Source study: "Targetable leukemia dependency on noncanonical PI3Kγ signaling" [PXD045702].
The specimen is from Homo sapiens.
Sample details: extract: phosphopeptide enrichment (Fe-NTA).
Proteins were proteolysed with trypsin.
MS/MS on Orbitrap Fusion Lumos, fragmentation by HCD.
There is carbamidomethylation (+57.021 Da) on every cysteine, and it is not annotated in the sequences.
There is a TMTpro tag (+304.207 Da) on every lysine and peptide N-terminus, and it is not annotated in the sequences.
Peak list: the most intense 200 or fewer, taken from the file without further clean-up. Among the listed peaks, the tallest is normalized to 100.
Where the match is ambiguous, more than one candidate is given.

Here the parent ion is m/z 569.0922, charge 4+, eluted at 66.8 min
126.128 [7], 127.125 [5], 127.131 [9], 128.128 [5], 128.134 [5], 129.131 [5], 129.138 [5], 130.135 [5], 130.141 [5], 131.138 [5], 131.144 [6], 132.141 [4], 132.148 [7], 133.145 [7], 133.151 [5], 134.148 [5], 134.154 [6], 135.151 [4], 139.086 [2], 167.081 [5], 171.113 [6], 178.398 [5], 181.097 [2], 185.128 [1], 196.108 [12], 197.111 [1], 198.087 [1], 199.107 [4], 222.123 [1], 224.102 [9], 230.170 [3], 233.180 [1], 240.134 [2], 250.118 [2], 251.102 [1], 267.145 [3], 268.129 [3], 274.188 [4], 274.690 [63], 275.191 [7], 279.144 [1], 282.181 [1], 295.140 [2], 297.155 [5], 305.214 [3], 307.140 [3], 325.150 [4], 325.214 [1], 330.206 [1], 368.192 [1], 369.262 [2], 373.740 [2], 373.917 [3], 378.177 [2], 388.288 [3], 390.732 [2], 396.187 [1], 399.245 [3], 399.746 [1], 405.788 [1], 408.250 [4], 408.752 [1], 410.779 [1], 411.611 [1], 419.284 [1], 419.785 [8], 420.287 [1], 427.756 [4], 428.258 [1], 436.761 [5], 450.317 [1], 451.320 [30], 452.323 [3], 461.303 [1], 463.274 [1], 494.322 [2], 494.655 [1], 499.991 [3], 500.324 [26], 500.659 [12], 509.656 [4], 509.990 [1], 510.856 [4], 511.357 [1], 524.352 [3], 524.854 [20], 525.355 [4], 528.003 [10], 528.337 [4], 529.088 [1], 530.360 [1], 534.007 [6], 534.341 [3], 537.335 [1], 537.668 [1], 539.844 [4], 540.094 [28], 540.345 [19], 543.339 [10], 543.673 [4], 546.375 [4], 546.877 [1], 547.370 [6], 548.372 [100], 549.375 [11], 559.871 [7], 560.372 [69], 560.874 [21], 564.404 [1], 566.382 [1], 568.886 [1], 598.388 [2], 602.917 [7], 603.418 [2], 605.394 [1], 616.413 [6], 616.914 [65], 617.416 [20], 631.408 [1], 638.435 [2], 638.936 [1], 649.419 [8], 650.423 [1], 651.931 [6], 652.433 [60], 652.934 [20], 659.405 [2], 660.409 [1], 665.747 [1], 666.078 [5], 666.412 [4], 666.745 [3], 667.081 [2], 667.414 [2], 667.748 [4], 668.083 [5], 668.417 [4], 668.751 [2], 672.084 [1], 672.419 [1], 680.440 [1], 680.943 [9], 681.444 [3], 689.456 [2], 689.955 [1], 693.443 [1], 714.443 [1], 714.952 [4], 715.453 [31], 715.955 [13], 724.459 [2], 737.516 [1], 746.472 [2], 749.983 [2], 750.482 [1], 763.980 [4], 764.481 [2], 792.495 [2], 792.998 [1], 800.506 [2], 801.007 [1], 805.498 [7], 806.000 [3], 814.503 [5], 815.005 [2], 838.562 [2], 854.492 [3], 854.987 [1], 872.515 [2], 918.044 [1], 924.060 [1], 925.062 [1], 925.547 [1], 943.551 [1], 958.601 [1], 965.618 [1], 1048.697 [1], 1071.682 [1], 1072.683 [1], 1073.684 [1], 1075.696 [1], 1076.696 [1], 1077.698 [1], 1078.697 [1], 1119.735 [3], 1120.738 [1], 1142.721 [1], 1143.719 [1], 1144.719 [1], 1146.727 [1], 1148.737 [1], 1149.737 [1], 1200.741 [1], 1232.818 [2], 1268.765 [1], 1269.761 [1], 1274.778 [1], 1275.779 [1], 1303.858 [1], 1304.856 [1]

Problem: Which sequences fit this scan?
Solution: KTPLALAGS(+79.97)PTPK 0.99

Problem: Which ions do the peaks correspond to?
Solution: y1+ +K = 451.320, y2+ +P = 548.372, y2++ = 274.690, y3+ +T = 649.419, y3++ = 325.214, y4+ +P = 746.472, y4++ = 373.740, b1+ +K = 737.516, b1++ = 369.262, b2+ +T = 838.562, b2++ = 419.785, b4+ +PL = 1048.697, b4++ = 524.854, b5+ +A = 1119.735, b5++ = 560.372, b6+ +L = 1232.818, b6++ = 616.914, b7+ +A = 1303.858, b7++ = 652.433, b8++ +G = 680.943, y2-H2O+ = 530.360, y3-H2O+ = 631.408, y5-H3PO4++ = 408.250, y6-H3PO4+ = 872.515, y6-H3PO4++ = 436.761, y7-H3PO4+ = 943.551, b2-H2O++ = 410.779, b9-H3PO4++ = 715.453, b10-H3PO4++ = 763.980, b11-H3PO4++ = 814.503, b11-H2O++ = 854.492, int. TP-CO = 171.113, int. TP-H2O = 181.097, int. LA = 185.128, int. TP = 199.107, int. PLA = 282.181, whole tag = 305.214, reporter ion = 126.128, reporter ion = 127.125, reporter ion = 127.131, reporter ion = 128.128, reporter ion = 128.134, reporter ion = 129.131, reporter ion = 129.138, reporter ion = 130.135, reporter ion = 130.141, reporter ion = 131.138, reporter ion = 131.144, reporter ion = 132.141, reporter ion = 132.148, reporter ion = 133.145, reporter ion = 133.151, reporter ion = 134.148, reporter ion = 134.154, reporter ion = 135.151, y2++ isotope = 275.191, y5-H3PO4++ isotope = 408.752, b2++ isotope = 420.287, y1+ isotope = 452.323, b4++ isotope = 525.355, y2+ isotope = 549.375, b5++ isotope = 560.874, b6++ isotope = 617.416, y3+ isotope = 650.423, b7++ isotope = 652.934, b8++ isotope = 681.444, b9-H3PO4++ isotope = 715.955, b10-H3PO4++ isotope = 764.481, b11-H3PO4++ isotope = 815.005, b11-H2O++ isotope = 854.987, b5+ isotope = 1120.738, b7+ isotope = 1304.856

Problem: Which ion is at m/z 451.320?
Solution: The ion y1+ accounts for m/z 451.320: the last residue (K), charge 1+.

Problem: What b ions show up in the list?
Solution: b1, b2, b4, b5, b6, b7 and b8.

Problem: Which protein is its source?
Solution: Protein Wiz (WIZ, O95785), residues 988 to 1000.